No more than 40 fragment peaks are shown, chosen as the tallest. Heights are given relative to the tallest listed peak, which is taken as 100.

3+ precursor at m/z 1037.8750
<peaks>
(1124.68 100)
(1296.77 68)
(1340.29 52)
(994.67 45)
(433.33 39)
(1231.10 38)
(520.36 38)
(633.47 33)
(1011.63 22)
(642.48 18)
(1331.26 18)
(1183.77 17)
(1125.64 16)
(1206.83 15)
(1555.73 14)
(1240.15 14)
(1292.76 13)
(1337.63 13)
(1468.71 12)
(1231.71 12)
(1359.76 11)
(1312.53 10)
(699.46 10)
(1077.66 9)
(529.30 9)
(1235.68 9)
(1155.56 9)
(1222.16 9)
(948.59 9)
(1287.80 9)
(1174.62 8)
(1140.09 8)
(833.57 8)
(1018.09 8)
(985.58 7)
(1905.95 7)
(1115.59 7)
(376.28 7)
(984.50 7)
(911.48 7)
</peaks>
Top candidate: (tmt)-SPDLGPSQLPAGQDEALEEDSLLSGK(tmt), 99%
Monoisotopic mass: 3110.6025 Da | Mass error: +0.2 ppm | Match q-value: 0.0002 | Neutral mass: 3110.603 Da
Fragment matches:
<peaks>
(1124.68 100) = b9+
(1296.77 68) = b23++
(1340.29 52) = b24++
(994.67 45) = y17++
(433.33 39) = y2+
(1231.10 38) = b22-H2O++
(520.36 38) = y3+
(633.47 33) = y4+
(1011.63 22) = b8+
(642.48 18) = b4+
(1331.26 18) = b24-H2O++
(1183.77 17) = b21++
(1125.64 16) = b9+ iso1
(1206.83 15) = y9+
(1555.73 14) = ?
(1240.15 14) = b22++
(1292.76 13) = b11+
(1337.63 13) = ?
(1468.71 12) = ?
(1231.71 12) = ?
(1359.76 11) = b25-H2O++
(1312.53 10) = ?
(699.46 10) = b5+
(1077.66 9) = y8+
(529.30 9) = b3+
(1235.68 9) = y22++
(1155.56 9) = ?
(1222.16 9) = ?
(948.59 9) = y7+
(1287.80 9) = b23-H2O++
(1174.62 8) = b21-H2O++
(1140.09 8) = b20++
(833.57 8) = y6+
(1018.09 8) = b18++
(985.58 7) = y17-H2O++
(1905.95 7) = b17+
(1115.59 7) = ?
(376.28 7) = y1+
(984.50 7) = ?
(911.48 7) = ?
</peaks>

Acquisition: The sample analysed here came from Homo sapiens. Peptides were produced with trypsin as the protease. Tandem mass spectra were obtained on Orbitrap Fusion Lumos by means of CID fragmentation. Fragment m/z values are accurate only to about 0.5.